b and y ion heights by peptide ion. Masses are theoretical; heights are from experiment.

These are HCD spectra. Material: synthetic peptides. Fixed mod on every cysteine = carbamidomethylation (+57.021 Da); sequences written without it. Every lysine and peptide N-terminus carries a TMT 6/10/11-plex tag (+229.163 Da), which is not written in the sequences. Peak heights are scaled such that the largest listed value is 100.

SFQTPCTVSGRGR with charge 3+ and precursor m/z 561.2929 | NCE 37
(693.377, 100) b4+
(592.329, 98) b3+
(495.251, 55) y9++
(464.271, 47) b2+
(532.295, 27) y5+
(989.495, 23) y9+
(754.380, 18) b12++
(317.202, 16) b1+
(683.338, 16) y12++
(631.363, 15) y6+
(732.411, 15) y7+
(175.119, 14) y1+
(232.140, 11) y2+
(366.709, 11) y7++
(316.185, 10) y6++
(545.775, 10) y10++
(892.442, 10) y8+
(266.651, 7) y5++
(445.263, 7) y4+
(950.460, 7) b6+
(609.804, 6) y11++
(725.869, 6) b11++
(1051.508, 5) b7+
(446.725, 4) y8++
(223.135, 3) y4++
(1090.542, 3) y10+
(194.624, 1) y3++
(388.242, 1) y3+

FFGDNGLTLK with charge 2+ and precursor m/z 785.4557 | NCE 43
(377.239, 100) b1+
(376.276, 94) y1+
(696.355, 74) b4+
(590.407, 47) y3+
(489.360, 42) y2+
(867.420, 42) b6+
(524.307, 31) b2+
(810.398, 25) b5+
(874.556, 23) y6+
(980.504, 19) b7+
(581.328, 18) b3+
(760.513, 18) y5+
(1081.552, 14) b8+
(1046.604, 11) y8+
(1193.673, 11) y9+
(703.492, 9) y4+
(989.583, 4) y7+

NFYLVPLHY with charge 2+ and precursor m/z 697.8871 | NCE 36
(767.429, 100) b4+
(866.497, 91) b5+
(654.345, 55) b3+
(319.140, 45) y2+
(491.282, 18) b2+
(1076.634, 14) b7+
(529.277, 11) y4+
(344.213, 7) b1+
(963.550, 5) b6+
(432.224, 3) y3+

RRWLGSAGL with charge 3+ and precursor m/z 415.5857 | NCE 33
(557.328, 100) b8++
(132.102, 50) y1+
(528.817, 38) b7++
(493.298, 32) b6++
(189.123, 31) y2+
(449.782, 6) b5++
(271.690, 3) b2++
(364.730, 2) b3++
(386.271, 2) b1+
(421.272, 2) b4++

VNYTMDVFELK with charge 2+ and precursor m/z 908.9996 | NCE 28
(953.460, 100) b6+
(329.239, 78) b1+
(864.539, 78) y5+
(376.276, 70) y1+
(489.360, 65) y2+
(1328.639, 40) b9+
(765.471, 38) y4+
(618.402, 35) y3+
(606.345, 34) b3+
(1488.761, 34) y10+
(1052.528, 32) b7+
(443.282, 31) b2+
(1211.654, 30) y8+
(707.393, 28) b4+
(979.566, 28) y6+
(1110.607, 26) y7+
(838.433, 24) b5+
(1441.724, 19) b10+
(1199.597, 17) b8+
(1374.718, 12) y9+

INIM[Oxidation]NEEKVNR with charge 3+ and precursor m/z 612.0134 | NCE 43
(457.297, 100) b2+
(175.119, 58) y1+
(343.254, 54) b1+
(570.381, 44) b3+
(373.248, 22) y4++
(437.769, 22) y5++
(289.162, 12) y2+
(559.312, 12) y7++
(388.230, 9) y3+
(502.290, 7) y6++
(1117.616, 7) y7+
(717.417, 6) b4+
(874.531, 5) y5+
(745.488, 4) y4+
(831.460, 4) b5+
(960.502, 3) b6+
(773.439, 2) b9++
(830.461, 2) b10++
(1003.573, 2) y6+

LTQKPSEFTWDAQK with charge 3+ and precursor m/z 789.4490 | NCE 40
(444.302, 100) b2+
(376.276, 94) y1+
(575.371, 67) y3+
(343.254, 31) b1+
(621.877, 29) b7++
(690.398, 27) y4+
(896.488, 23) b11++
(572.361, 22) b3+
(465.313, 21) b4++
(876.478, 17) y5+
(504.334, 16) y2+
(1437.721, 16) y10+
(695.411, 15) b8++
(977.525, 13) y6+
(745.935, 11) b9++
(929.618, 11) b4+
(1124.594, 8) y7+
(897.993, 5) y11++
(1012.546, 5) y13++
(932.006, 4) b12++
(1242.746, 4) b7+
(1253.636, 3) y8+
(838.974, 2) b10++